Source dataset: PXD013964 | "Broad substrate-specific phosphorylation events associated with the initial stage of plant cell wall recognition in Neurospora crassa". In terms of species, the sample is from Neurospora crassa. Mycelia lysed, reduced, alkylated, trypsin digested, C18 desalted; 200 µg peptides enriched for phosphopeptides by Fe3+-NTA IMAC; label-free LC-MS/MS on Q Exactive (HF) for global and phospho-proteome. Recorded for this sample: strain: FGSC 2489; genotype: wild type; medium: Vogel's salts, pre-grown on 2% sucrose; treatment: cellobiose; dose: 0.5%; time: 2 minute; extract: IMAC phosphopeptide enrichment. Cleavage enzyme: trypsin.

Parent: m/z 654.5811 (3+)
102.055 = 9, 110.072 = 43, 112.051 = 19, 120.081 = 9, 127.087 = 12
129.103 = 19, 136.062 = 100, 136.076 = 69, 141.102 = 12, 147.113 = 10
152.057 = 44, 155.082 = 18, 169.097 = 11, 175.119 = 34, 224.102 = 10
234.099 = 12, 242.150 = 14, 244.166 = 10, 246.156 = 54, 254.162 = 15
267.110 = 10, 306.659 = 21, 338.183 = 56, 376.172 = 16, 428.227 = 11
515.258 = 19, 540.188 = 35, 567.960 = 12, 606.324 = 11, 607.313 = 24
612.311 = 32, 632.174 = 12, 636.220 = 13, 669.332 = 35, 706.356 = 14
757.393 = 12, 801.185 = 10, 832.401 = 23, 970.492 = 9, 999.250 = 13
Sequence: HES[+79.9663]S[+79.9663]EAESLYGPGPDAR
Est. probability: 95%
PTMs: phosphorylation on S3 and phosphorylation on S4; Formula: C75H114N22O36P2; Theoretical neutral mass: 1960.7241 Da; Error: -1.4 ppm; Intensity explained: 45%; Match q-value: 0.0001; Organism: Neurospora crassa; Residues whose order the peaks leave open: H1-E2, S3-A6, E7-L9, G13-D15
Assignments: 102.06: immonium E; 110.07: immonium H; 127.09: int(GP-CO); 136.08: immonium Y; 155.08: int(GP); 175.12: y1; 246.16: y2; 267.11: b2; 306.66: y6 2+; 515.26: y5; 612.31: y6; 632.17: b5-H3PO4; 669.33: y7; 801.19: b6; 832.40: y8; 999.25: b8-H2O